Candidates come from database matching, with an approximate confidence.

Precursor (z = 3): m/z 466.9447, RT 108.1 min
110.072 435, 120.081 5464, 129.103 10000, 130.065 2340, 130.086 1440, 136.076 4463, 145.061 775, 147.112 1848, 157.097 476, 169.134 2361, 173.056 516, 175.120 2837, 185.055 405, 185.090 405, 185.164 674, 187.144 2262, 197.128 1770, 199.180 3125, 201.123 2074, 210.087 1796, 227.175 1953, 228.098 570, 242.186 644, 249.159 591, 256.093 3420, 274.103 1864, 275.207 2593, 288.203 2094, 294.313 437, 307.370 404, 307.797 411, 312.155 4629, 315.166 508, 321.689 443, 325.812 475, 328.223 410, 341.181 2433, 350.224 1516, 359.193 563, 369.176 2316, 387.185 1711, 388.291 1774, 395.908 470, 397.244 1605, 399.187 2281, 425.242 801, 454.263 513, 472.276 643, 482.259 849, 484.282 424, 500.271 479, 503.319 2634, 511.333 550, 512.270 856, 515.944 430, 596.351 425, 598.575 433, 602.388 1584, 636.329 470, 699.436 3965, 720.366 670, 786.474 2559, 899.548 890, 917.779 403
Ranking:
1. N(+0.98)GTLILSPVDIKK	confident
PTMs: deamidation on N1; Elemental formula: C63H111N15O20; Calculated mass: 1397.8130 Da; Share of listed intensity explained: 53%; Bond coverage: 11 of 12; Protein: 40S small subunit processome assembly factor 1 (FSAF1, Q8NDD1); Order not fixed by the main ion series: N1-G2
Annotated peaks:
129.103 y1-H2O
130.086 y1-NH3
145.061 a2
147.112 y1
173.056 b2
256.093 b3-H2O
274.103 b3
275.207 y2
312.155 internal PVD
328.223 internal TLI
350.224 y6++
359.193 a4
369.176 b4-H2O
387.185 b4
388.291 y3
397.244 internal LSPV
399.187 internal SPVD
425.242 internal PVDI
472.276 a5
482.259 b5-H2O
500.271 b5
503.319 y4
602.388 y5
699.436 y6
786.474 y7
899.548 y8

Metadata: This sample is of Homo sapiens origin. Sample conditions: strain: HUVEC (primary human umbilical vein endothelial cells); material: endothelial cells; treatment: interleukin 1-beta; extract: nuclear protein fraction; method: label-free DDA, Q Exactive. The protein sample was treated with trypsin for digestion. Tandem mass spectra were obtained by HCD.